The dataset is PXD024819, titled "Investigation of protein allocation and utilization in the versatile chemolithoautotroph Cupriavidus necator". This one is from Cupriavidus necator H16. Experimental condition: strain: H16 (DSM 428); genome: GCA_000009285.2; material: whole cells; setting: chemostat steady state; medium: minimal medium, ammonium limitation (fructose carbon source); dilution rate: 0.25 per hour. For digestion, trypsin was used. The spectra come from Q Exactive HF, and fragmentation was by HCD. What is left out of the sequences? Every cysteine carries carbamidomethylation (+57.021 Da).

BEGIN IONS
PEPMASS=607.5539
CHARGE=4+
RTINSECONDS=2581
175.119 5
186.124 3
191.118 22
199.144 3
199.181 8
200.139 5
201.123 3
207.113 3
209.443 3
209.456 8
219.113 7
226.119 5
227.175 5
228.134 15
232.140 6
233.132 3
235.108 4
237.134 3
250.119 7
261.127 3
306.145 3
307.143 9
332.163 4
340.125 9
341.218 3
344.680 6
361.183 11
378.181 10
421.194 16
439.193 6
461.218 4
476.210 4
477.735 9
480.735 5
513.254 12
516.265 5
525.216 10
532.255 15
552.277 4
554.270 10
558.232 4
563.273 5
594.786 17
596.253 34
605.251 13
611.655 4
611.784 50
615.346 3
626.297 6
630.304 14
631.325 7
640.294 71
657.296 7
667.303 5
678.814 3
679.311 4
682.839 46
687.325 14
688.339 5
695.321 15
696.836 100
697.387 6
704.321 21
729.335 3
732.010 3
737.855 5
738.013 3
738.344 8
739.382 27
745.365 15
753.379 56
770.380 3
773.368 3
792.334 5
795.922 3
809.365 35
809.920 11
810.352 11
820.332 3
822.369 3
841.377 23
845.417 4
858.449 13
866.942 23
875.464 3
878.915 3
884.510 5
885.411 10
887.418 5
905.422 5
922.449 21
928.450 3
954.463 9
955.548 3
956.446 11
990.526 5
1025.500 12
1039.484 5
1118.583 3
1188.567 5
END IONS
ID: RRYPDASGGFN(deam)GLILNVAM(ox)ACK
Conf.: confident
PTMs: deamidation on N11 and oxidation on M19
Precursor mass error: +1.2 ppm
Identified fragments:
696.836	b13++
640.294	b12++
753.379	b14++
611.784	b11++
809.365	y7
596.253	y5
866.942	b16++
922.449	y8
745.365	y7-CH4SO
695.321	y6
228.134	int LN
532.255	y5-CH4SO
858.449	y8-CH4SO
809.920	b15++
554.270	b10++
378.181	y3
525.216	y4
307.143	y2
199.181	int LI-CO
631.325	y6-CH4SO
344.680	b5++
200.139	int LN-CO
227.175	int LI
905.422	y8-NH3
480.735	b9++
792.334	y7-NH3
461.218	y4-CH4SO
341.218	int ILN